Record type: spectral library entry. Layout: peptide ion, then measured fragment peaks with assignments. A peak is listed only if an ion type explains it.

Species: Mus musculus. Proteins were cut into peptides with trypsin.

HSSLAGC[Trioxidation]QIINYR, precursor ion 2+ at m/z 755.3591
101.071 3 Q immonium
110.072 27 H immonium
136.076 7 Y immonium
175.119 27 y1
201.123 3 SL internal
207.087 3 b2-H2O
225.098 19 b2
228.135 3 IN internal
294.119 6 b3-H2O
312.129 9 b3
321.157 4 y2-NH3
338.182 30 y2
341.217 3 IIN internal
397.221 5 a4
407.204 13 b4-H2O
425.214 25 b4
435.198 7 y3-NH3
452.225 100 y3
468.256 3 a5
478.239 4 b5-H2O
496.252 19 b5
535.264 5 b6-H2O
548.284 5 y4-NH3
553.273 14 b6
565.309 96 y4
678.394 38 y5
789.432 4 y6-NH3
806.452 29 y6
814.308 4 b8-H2O
832.323 22 b8
945.407 7 b9
Certainty: fairly confident, 90%

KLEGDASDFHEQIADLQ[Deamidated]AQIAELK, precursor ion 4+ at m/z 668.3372
101.071 10 Q immonium
102.055 26 E immonium
110.072 13 H immonium
120.081 21 F immonium
129.102 42 y1-H2O
130.086 9 y1-NH3
147.113 17 y1
185.128 5 IA internal
200.103 14 AQ internal
201.087 9 Q[Deamidated]A internal
201.123 12 DL-CO internal
215.138 8 LE-CO internal
229.118 4 DL internal
242.150 5 QI internal
242.185 7 b2
243.132 8 LE internal
260.197 27 y2
300.155 5 LEG internal
313.187 5 QIA internal
314.169 14 LQ[Deamidated]A internal
342.210 7 y6-H2O²⁺
371.228 14 b3
389.241 10 y3
442.230 4 EQIA internal
460.276 42 y4
543.279 6 b5
573.361 44 y5
615.269 12 b11²⁺
679.303 63 b12²⁺
683.411 6 y6-H2O
684.395 18 y6-NH3
701.423 22 y6
727.334 6 b13-NH3²⁺
735.846 35 b13²⁺
771.363 19 b14²⁺
772.461 38 y7
816.372 13 b8
819.876 5 b15-H2O²⁺
820.368 8 b15-NH3²⁺
828.878 100 b15²⁺
883.483 6 y8-H2O
885.419 26 b16²⁺
901.499 16 y8
949.942 18 b17²⁺
963.448 5 b9
985.466 6 b18²⁺
1049.488 5 b19²⁺
1100.493 6 b10
1229.534 8 b11
Certainty: confident, 99%